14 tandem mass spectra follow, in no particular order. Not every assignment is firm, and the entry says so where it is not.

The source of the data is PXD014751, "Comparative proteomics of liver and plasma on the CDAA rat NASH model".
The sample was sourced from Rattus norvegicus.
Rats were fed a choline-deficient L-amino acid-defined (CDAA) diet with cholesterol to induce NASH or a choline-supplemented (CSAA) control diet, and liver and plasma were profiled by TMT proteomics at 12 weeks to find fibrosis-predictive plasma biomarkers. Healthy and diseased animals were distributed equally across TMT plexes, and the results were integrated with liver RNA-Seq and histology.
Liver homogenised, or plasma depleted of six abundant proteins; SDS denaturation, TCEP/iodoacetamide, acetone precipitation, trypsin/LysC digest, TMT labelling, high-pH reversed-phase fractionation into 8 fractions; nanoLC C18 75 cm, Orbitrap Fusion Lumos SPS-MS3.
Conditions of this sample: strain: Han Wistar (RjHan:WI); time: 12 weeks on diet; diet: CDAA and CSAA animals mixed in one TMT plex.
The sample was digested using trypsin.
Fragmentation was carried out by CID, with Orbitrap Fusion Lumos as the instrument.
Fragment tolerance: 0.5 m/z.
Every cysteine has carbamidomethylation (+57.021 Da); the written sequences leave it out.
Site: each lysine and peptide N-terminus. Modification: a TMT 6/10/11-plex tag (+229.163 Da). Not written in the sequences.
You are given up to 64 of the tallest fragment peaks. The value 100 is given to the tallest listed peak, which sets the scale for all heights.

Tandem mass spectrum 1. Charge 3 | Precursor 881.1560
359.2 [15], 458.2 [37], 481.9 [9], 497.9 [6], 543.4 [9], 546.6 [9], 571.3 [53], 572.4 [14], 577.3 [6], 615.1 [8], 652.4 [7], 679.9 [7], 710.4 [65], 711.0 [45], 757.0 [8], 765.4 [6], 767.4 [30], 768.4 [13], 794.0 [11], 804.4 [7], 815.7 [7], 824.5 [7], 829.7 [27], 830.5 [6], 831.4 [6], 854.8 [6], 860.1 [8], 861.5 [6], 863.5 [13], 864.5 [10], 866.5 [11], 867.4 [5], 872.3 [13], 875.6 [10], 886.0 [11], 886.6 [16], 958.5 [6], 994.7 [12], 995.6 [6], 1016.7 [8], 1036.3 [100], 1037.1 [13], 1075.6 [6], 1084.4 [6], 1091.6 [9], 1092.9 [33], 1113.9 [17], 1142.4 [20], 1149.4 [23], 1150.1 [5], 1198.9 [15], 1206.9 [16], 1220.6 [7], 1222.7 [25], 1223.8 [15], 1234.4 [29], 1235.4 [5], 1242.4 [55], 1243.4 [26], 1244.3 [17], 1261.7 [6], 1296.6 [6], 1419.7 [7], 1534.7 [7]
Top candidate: EVIPVNILDAQEEMKEVAR
Estimated probability: 0.99
Other possibilities: none close
Elemental formula: C110[13C]8H199N27[15N]2O36S
Error: -3.8 ppm
Explained intensity: 56%
Peak annotations:
481.9 y6^2+
1091.6 y7
1220.6 y8
1419.7 y10
710.4 y10^2+
1534.7 y11
824.5 y12^2+
1036.3 y16^2+
1092.9 y17^2+
1142.4 y18^2+
359.2 b1
458.2 b2
571.3 b3
767.4 b5
994.7 b7
1222.7 b9
1149.4 b16^2+
1198.9 b17^2+
1234.4 b18^2+
863.5 b6-H2O
1075.6 b15-H2O^2+
543.4 a3
572.4 b3 isotope
768.4 b5 isotope
995.6 b7 isotope
1223.8 b9 isotope

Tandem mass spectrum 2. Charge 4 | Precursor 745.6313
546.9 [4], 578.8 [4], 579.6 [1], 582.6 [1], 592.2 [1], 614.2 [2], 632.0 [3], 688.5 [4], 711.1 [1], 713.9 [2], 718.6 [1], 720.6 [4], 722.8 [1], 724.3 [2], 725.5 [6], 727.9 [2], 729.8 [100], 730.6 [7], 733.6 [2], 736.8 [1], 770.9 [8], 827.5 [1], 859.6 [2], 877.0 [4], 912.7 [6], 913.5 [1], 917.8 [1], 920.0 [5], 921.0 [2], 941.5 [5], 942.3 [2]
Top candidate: KYSM[Oxidation]GDAPDYDRSQWLSEK
Estimated probability: 0.90
Other possibilities: none close
Elemental formula: C123[13C]12H206N29[15N]3O41S
Error: -3.1 ppm
Explained intensity: 19%
Peak annotations:
632.0 y8^2+
770.9 y10^2+
877.0 y12^2+
912.7 y13^2+
578.8 b6^2+
720.6 b9^2+
859.6 b11^2+
688.5 y4-NH3

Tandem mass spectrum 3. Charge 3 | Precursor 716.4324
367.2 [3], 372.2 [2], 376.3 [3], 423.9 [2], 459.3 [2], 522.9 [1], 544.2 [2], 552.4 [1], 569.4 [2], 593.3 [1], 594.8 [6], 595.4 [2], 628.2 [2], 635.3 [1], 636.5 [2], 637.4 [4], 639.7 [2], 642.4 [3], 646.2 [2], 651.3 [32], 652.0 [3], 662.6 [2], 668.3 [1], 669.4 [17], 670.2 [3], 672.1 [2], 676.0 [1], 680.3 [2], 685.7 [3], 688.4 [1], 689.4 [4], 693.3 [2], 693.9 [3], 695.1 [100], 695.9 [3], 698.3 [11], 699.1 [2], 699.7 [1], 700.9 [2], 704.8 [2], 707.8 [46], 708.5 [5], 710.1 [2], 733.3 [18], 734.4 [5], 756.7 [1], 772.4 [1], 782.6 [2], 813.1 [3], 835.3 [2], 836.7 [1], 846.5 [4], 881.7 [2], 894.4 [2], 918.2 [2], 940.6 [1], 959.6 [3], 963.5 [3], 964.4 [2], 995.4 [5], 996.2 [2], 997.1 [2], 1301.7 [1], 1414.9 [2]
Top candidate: GVKPSCTIIPLM[Oxidation]K
Estimated probability: 0.99
Other possibilities: none close
Elemental formula: C88[13C]12H174N19[15N]3O24S2
Error: -3.4 ppm
Explained intensity: 37%
Protein: Fatty acid synthase (Fasn, P12785)
Peak annotations:
376.3 y1
733.3 y4
367.2 y4^2+
846.5 y5
959.6 y6
372.2 b3^2+
594.8 b7^2+
651.3 b8^2+
1414.9 b9
707.8 b9^2+
813.1 b11^2+
693.9 y10-H2O^2+
642.4 b8-H2O^2+
734.4 y4 isotope

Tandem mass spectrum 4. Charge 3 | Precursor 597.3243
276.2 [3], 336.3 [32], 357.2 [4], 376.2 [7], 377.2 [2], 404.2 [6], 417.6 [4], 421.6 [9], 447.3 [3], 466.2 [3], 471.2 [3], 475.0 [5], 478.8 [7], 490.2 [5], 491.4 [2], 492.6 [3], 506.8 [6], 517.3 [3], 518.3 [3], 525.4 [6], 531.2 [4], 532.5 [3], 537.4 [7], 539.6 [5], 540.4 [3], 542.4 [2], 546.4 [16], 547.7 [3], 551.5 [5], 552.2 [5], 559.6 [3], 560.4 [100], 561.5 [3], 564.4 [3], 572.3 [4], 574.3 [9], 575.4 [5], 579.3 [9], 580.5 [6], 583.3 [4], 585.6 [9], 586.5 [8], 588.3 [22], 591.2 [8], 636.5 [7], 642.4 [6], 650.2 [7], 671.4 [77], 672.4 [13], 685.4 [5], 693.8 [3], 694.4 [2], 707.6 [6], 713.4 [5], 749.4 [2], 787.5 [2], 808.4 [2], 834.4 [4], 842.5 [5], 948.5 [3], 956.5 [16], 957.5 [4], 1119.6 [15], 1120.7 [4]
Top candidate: LQELENYPGIQTR
Estimated probability: 0.99
Other possibilities: none close
Elemental formula: C76[13C]4H129N20[15N]O25
Error: -3.5 ppm
Explained intensity: 58%
Protein: Dehydrogenase/reductase SDR family member 6 (Bdh2, D4A1J4)
Peak annotations:
276.2 y2
404.2 y3
517.3 y4
574.3 y5
671.4 y6
336.3 y6^2+
834.4 y7
948.5 y8
713.4 b4
842.5 b5
956.5 b6
478.8 b6^2+
1119.6 b7
560.4 b7^2+
693.8 b10^2+
808.4 b12^2+
583.3 b3-NH3
572.3 a3
672.4 y6 isotope
957.5 b6 isotope
1120.7 b7 isotope

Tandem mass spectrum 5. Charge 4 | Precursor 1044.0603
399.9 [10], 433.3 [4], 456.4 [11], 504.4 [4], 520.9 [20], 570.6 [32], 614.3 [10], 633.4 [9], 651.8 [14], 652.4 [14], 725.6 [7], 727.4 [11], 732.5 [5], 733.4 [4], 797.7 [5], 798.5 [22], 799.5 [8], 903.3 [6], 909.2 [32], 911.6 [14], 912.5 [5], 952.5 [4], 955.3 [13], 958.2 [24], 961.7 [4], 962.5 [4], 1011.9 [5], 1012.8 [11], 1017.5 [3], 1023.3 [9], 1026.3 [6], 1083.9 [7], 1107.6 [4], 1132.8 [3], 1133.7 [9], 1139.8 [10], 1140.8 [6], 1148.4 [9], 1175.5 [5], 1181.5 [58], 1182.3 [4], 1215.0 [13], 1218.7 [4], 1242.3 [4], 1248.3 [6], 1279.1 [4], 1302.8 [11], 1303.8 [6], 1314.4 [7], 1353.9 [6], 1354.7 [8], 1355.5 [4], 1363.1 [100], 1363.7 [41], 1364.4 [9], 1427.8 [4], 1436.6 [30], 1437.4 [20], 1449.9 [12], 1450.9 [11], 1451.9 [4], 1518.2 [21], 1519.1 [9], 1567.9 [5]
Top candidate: DVGILALEVYFPAQYVDQTDLEKFNNVEAGK
Estimated probability: 0.99
Other possibilities: none close
Elemental formula: C183[13C]12H301N40[15N]3O57
Error: -4.1 ppm
Explained intensity: 68%
Protein: Hydroxymethylglutaryl-CoA synthase, mitochondrial (Hmgcs2, P22791)
Peak annotations:
433.3 y2
504.4 y3
633.4 y4
732.5 y5
1107.6 y8
797.7 y10^2+
1083.9 y15^2+
1215.0 y17^2+
1314.4 y19^2+
1363.1 y20^2+
909.2 y20^3+
1436.6 y21^2+
1518.2 y22^2+
614.3 b4
727.4 b5
798.5 b6
399.9 b6^2+
911.6 b7
456.4 b7^2+
520.9 b8^2+
1139.8 b9
570.6 b9^2+
1302.8 b10
651.8 b10^2+
1449.9 b11
955.3 b15^2+
1353.9 y20-H2O^2+
1181.5 y27-H2O^3+
799.5 b6 isotope
912.5 b7 isotope
1140.8 b9 isotope
1303.8 b10 isotope
1450.9 b11 isotope

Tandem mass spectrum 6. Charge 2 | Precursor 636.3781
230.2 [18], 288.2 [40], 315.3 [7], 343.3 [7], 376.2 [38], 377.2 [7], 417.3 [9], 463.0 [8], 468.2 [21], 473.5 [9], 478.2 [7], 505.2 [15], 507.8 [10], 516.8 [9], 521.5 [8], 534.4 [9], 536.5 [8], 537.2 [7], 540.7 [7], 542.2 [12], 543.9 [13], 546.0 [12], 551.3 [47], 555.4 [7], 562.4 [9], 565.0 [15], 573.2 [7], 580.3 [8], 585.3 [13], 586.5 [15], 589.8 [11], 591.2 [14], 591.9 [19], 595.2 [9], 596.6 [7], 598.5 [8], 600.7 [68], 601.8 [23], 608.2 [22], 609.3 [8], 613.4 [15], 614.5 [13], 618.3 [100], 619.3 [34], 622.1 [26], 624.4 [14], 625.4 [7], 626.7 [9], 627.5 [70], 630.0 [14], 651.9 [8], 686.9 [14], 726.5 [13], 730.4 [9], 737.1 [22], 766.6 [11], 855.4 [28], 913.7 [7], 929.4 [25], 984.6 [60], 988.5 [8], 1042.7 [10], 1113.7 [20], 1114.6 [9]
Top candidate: IAQALEELR
Estimated probability: 0.99
Other possibilities: none close
Elemental formula: C53[13C]4H99N14[15N]O17
Error: -2.5 ppm
Explained intensity: 27%
Protein: Lamin B2 (Lmnb2, D3ZLC1)
Peak annotations:
288.2 y2
417.3 y3
730.4 y6
929.4 y8
343.3 b1
542.2 b3
613.4 b4
726.5 b5
855.4 b6
984.6 b7
595.2 b4-H2O
315.3 a1
627.5 p-H2O^2+

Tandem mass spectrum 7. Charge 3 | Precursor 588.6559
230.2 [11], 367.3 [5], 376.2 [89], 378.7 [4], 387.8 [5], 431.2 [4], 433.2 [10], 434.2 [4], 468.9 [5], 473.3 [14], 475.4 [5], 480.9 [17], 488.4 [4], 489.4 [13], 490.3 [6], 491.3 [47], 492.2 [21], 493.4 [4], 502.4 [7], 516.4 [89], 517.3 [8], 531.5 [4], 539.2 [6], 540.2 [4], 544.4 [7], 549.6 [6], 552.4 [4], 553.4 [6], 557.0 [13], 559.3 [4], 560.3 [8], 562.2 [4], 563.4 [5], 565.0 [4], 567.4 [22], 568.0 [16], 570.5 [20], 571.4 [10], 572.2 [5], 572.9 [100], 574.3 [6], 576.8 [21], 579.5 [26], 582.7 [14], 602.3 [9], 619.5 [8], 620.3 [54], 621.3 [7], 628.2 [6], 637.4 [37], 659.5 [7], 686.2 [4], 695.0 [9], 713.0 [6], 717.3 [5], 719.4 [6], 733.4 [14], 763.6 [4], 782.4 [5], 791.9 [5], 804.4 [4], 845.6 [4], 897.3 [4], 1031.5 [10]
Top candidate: YVPQQDALEDK
Estimated probability: 0.99
Other possibilities: none close
Elemental formula: C73[13C]8H128N16[15N]2O25
Error: -2.7 ppm
Explained intensity: 57%
Protein: FERM, ARHGEF and pleckstrin domain-containing protein 1 (Farp1, F1LYQ8)
Peak annotations:
376.2 y1
491.3 y2
620.3 y3
733.4 y4
804.4 y5
717.3 b4
480.9 b6^2+
1031.5 b7
516.4 b7^2+
572.9 b8^2+
695.0 b10^2+
473.3 y2-H2O
602.3 y3-H2O
579.5 y8-H2O^2+
582.7 p-H2O^3+
621.3 y3 isotope

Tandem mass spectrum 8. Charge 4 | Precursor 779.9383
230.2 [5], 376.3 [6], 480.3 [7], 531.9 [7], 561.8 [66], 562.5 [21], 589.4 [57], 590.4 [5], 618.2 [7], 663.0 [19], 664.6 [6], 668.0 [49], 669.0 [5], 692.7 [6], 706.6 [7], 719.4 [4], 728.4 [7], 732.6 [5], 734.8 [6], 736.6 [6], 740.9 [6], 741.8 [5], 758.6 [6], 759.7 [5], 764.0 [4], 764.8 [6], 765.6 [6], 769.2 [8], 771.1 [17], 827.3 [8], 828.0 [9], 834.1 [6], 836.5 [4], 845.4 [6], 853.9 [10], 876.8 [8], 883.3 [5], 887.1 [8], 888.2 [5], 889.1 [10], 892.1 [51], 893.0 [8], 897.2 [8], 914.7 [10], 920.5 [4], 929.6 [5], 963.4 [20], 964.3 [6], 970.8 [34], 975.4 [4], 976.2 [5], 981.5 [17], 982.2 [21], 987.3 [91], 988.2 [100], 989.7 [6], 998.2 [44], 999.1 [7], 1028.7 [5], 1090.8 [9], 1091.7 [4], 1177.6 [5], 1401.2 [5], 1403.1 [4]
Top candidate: TQVFKDFSELEPDKFQNK
Estimated probability: 0.99
Other possibilities: none close
Elemental formula: C132[13C]16H230N28[15N]4O40
Error: -4.0 ppm
Explained intensity: 47%
Protein: Glycogen phosphorylase, liver form (Pygl, P09811)
Peak annotations:
376.3 y1
618.2 y3
765.6 y4
561.8 y5^2+
668.0 y7^2+
732.6 y8^2+
897.2 y11^2+
970.8 y12^2+
887.1 y16^3+
531.9 b5^2+
1177.6 b6
589.4 b6^2+
663.0 b7^2+
706.6 b8^2+
771.1 b9^2+
827.3 b10^2+
892.1 b11^2+
998.2 b13^2+
876.8 b16^3+
914.7 b17^3+
853.9 y10^2+ or y15^3+

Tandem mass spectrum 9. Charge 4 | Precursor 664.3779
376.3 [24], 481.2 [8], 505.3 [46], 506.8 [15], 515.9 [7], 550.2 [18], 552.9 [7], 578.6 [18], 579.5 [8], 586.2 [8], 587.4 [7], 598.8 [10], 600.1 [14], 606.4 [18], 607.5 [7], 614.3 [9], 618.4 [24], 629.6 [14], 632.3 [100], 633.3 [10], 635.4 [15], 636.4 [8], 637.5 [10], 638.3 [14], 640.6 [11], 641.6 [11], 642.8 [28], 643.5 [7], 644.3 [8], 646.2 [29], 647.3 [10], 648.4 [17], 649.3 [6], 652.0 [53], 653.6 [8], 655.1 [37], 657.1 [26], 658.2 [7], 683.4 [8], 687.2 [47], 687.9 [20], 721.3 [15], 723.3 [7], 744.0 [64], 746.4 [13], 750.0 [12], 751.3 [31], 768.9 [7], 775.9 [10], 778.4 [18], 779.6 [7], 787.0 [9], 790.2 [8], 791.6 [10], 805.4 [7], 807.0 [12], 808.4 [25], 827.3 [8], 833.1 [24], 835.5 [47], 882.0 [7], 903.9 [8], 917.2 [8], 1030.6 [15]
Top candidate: TFCIPHGGGGPGMGPIGVKK
Estimated probability: 0.99
Other possibilities: none close
Elemental formula: C111[13C]12H199N28[15N]3O29S2
Error: +0.7 ppm
Explained intensity: 16%
Protein: Glycine cleavage system P protein (Gldc, A0A8I6AWV3)
Peak annotations:
376.3 y1
721.3 y10^2+
807.0 y13^2+
835.5 y14^2+
638.3 b3
751.3 b4
750.0 b13^2+ or y11^2+
778.4 b14^2+ or y12^2+
827.3 b15^2+ or y14-NH3^2+

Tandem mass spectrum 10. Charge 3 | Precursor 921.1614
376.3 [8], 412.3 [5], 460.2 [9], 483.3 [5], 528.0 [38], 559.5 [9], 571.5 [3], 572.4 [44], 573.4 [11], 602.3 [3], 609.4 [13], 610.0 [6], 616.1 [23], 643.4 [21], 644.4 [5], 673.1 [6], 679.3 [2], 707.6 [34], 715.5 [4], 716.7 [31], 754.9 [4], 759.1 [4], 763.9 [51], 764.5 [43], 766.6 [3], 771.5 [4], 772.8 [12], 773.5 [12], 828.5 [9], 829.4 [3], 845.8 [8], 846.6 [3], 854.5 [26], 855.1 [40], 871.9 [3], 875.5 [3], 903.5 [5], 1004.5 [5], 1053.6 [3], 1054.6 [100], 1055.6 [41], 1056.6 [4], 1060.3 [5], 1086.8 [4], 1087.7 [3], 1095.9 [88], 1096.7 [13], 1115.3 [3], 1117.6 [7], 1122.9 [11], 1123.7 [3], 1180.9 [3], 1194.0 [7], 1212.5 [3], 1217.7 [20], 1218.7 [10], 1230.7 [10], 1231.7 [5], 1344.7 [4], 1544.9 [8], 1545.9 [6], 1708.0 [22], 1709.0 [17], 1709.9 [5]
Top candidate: DGTVLCELINSLYPEGQAPVK
Estimated probability: 0.99
Other possibilities: none close
Elemental formula: C117[13C]8H203N27[15N]2O38S
Error: -5.4 ppm
Explained intensity: 77%
Protein: Transgelin-2 (Tagln2, Q5XFX0)
Peak annotations:
376.3 y1
572.4 y3
643.4 y4
771.5 y5
828.5 y6
1054.6 y8
528.0 y8^2+
1217.7 y9
609.4 y9^2+
766.6 y12^2+
1180.9 y19^2+
602.3 b4
715.5 b5
875.5 b6
1004.5 b7
1117.6 b8
559.5 b8^2+
1230.7 b9
616.1 b9^2+
1344.7 b10
673.1 b10^2+
716.7 b11^2+
1544.9 b12
772.8 b12^2+
1708.0 b13
854.5 b13^2+
1060.3 b17^2+
1095.9 b18^2+
707.6 b11-H2O^2+
763.9 b12-H2O^2+
573.4 y3 isotope
644.4 y4 isotope
829.4 y6 isotope
1055.6 y8 isotope
1218.7 y9 isotope
1231.7 b9 isotope
1545.9 b12 isotope
1709.0 b13 isotope

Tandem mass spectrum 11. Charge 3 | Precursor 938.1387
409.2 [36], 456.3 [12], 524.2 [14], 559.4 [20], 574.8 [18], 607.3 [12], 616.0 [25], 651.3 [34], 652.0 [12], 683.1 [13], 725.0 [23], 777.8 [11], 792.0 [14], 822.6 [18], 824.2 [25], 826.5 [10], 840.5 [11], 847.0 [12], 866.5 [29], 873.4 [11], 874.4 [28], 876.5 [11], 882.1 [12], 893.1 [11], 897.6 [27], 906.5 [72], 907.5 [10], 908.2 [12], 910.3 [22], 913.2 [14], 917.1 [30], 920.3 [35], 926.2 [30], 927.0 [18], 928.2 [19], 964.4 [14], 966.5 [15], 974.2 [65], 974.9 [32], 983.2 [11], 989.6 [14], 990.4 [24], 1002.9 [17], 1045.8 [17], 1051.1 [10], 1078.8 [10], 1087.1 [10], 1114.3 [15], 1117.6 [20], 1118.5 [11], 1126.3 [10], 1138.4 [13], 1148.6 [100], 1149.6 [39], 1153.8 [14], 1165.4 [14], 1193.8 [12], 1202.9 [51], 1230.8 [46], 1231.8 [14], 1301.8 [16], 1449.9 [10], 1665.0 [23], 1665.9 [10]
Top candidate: LISGEFIGALAM[Oxidation]SEPNAGSDVVSM[Oxidation]R
Estimated probability: 0.99
Other possibilities: none close
Elemental formula: C117[13C]4H199N30[15N]O41S2
Error: -1.5 ppm
Explained intensity: 46%
Protein: Isovaleryl-CoA dehydrogenase, mitochondrial (Ivd, P12007)
Peak annotations:
409.2 y3
607.3 y5
866.5 y8
1148.6 y11
574.8 y11^2+
683.1 y13^2+
792.0 y15^2+
456.3 b2
876.5 b6
989.6 b7
1117.6 b9
1230.8 b10
1301.8 b11
725.0 b12^2+
1665.0 b14
974.2 b17^2+
1002.9 b18^2+
1202.9 b22^2+
824.2 b14-H2O^2+
1193.8 b22-H2O^2+
1118.5 b9 isotope
1149.6 y11 isotope
1231.8 b10 isotope
1665.9 b14 isotope

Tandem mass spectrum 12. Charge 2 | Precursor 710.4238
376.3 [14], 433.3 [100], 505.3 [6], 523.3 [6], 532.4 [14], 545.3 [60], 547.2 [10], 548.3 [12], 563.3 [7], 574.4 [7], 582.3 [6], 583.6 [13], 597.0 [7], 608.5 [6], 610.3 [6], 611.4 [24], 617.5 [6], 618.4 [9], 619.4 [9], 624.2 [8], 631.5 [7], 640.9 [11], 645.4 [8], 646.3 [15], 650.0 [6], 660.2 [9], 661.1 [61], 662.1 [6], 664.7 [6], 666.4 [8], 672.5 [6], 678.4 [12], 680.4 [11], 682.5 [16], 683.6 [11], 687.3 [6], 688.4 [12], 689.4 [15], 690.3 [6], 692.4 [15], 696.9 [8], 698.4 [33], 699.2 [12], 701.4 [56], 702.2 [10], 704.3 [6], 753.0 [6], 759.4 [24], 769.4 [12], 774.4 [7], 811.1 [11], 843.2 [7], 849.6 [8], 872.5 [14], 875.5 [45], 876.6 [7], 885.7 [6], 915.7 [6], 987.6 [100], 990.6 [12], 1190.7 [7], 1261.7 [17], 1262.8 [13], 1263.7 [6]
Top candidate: SLDTLGLDK
Estimated probability: 0.35
Other possibilities: MERLREK (prob. 0.15); SLDTLLGDK (prob. 0.05)
Peak annotations (best match):
376.3 y1
774.4 y5
875.5 y6
990.6 y7
545.3 b3
646.3 b4
759.4 b5
618.4 a4
701.4 p-H2O^2+
876.6 y6 isotope

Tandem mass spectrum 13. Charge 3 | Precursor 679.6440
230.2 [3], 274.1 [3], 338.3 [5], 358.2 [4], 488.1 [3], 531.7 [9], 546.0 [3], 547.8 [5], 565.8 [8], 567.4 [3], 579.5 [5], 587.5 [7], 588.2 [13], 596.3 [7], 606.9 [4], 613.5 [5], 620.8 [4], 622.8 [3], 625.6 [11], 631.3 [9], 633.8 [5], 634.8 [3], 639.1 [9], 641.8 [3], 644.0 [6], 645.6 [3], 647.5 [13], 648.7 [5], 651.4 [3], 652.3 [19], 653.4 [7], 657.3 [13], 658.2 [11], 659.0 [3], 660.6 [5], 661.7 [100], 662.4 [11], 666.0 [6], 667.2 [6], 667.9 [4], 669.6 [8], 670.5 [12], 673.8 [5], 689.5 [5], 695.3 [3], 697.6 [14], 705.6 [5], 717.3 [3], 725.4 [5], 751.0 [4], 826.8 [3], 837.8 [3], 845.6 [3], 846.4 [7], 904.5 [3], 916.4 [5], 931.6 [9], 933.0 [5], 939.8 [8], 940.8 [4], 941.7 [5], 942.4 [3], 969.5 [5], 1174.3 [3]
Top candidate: AGTEEEEEEEEQSRR
Estimated probability: 0.95
Other possibilities: none close
Elemental formula: C77[13C]4H130N23[15N]O37
Error: -1.5 ppm
Explained intensity: 13%
Protein: Proteasome assembly chaperone 1 (Psmg1, A6KPT1)
Peak annotations:
531.7 y8^2+
596.3 y9^2+
725.4 y11^2+
358.2 b2
588.2 b4
717.3 b5
846.4 b6
657.3 y5-H2O

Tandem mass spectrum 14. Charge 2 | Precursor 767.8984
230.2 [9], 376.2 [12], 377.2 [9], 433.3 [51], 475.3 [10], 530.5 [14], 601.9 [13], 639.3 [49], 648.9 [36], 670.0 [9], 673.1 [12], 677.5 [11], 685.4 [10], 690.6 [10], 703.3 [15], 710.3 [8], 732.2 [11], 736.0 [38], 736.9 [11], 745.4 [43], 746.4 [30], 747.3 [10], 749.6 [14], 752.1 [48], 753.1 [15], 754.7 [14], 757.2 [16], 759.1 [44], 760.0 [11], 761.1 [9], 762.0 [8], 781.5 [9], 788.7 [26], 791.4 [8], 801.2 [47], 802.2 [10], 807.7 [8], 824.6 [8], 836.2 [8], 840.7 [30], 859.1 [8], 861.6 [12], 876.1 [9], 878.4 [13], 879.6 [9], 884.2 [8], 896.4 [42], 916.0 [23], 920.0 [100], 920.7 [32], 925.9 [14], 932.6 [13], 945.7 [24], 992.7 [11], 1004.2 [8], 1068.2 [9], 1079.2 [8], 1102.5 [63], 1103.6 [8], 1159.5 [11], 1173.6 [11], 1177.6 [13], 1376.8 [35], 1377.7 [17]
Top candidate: FFDANYDGK
Estimated probability: 0.75
Other possibilities: none close
Peak annotations:
376.2 y1
433.3 y2
896.4 y6
639.3 b3
710.3 b4
824.6 b5
1102.5 b7
1159.5 b8
878.4 y6-H2O
759.1 p-H2O^2+
879.6 y6-H2O isotope
1103.6 b7 isotope